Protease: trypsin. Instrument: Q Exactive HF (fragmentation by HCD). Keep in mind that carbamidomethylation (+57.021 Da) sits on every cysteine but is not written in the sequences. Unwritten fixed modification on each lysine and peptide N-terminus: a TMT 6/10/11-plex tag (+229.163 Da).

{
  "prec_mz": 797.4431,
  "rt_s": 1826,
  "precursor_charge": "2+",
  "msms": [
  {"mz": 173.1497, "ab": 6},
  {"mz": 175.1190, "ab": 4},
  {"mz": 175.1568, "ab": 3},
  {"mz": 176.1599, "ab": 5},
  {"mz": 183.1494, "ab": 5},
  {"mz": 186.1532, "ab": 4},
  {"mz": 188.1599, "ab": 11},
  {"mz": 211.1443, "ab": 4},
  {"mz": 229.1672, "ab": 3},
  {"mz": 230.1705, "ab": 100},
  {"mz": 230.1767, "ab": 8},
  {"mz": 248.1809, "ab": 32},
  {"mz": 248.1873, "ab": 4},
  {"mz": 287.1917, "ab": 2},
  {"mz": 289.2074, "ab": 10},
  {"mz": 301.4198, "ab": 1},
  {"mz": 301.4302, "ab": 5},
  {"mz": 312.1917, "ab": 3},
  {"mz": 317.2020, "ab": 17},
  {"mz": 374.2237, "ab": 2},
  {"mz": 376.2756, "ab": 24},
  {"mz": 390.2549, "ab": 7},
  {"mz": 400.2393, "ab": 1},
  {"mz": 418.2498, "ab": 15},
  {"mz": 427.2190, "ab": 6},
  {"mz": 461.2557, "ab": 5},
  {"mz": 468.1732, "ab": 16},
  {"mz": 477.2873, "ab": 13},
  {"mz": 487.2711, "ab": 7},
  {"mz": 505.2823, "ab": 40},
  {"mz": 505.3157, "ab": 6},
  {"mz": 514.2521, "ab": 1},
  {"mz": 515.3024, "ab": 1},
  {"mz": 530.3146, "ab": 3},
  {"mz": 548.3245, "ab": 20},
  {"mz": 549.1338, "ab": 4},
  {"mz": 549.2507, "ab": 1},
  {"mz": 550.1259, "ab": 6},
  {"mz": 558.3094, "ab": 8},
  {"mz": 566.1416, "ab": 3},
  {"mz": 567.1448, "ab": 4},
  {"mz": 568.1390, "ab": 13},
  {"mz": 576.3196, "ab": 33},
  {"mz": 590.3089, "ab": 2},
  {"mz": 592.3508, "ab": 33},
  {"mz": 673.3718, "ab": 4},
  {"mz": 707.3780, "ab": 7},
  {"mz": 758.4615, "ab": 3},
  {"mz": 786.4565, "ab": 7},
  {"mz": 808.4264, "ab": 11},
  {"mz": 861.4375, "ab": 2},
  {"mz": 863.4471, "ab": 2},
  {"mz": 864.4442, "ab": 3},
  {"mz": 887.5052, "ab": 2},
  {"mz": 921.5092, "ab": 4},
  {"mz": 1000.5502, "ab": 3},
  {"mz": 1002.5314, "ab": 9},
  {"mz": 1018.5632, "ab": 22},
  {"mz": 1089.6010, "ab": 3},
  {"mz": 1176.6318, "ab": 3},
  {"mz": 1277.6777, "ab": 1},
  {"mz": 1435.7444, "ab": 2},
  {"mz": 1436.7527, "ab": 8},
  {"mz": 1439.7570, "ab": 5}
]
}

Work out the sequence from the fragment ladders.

The precursor has m/z 797.4431 and charge 2+, which gives a neutral mass of 1592.872 Da.

y ladder, starting at 19.018 for water plus a proton, read from the C-terminus:
y1 376.2756: +357.2578 = K(+229.16)
y2 505.3157: +129.0401 = E
y3 592.3508: +87.0351 = S
y4 707.3780: +115.0272 = D
y5 808.4264: +101.0484 = T
y6 921.5092: +113.0828 = L/I
y7 1018.5632: +97.0540 = P
y8 1089.6010: +71.0378 = A
y9 1176.6318: +87.0308 = S
y10 1277.6777: +101.0459 = T
Gap from the last y ion to MH+: 316.20 = S with the terminal +229.16

Stepping through the b ions from the N-terminus, beginning from a proton (1.007):
b1 317.2020: +316.1947 = S with the terminal +229.16
b2 418.2498: +101.0478 = T
b3 505.2823: +87.0325 = S
b4 576.3196: +71.0373 = A
b5 673.3718: +97.0522 = P
b6 786.4565: +113.0847 = L/I
b7 887.5052: +101.0487 = T
b8 1002.5314: +115.0262 = D
Final b -> MH+ less water: 573.34 = a stretch that the mass alone does not identify

The matched sequence, STSAPLTDSEK, has a theoretical mass of 1592.866 Da. The steps do not tell L from I, so the letters chosen there are not shown by the ladders.

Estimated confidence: 0.99
Fragment assignments: int PL-CO (183.1494) | int PL (211.1443) | cleaved tag (230.1705) | a1 (289.2074) | int PLT (312.1917) | b1 (317.2020) | y1 (376.2756) | a2 (390.2549) | b2-H2O (400.2393) | b2 (418.2498) | int PLTD (427.2190) | y6^2+ (461.2557) | a3 (477.2873) | b3-H2O (487.2711) | b3 (505.2823) | y2 (505.3157) | int PLTDS (514.2521) | a4 (548.3245) | b4-H2O (558.3094) | b4 (576.3196) | y3 (592.3508) | b5 (673.3718) | y4 (707.3780) | a6 (758.4615) | b6 (786.4565) | y5 (808.4264) | b7 (887.5052) | y6 (921.5092) | y7-H2O (1000.5502) | b8 (1002.5314) | y7 (1018.5632) | y8 (1089.6010) | y9 (1176.6318) | y10 (1277.6777)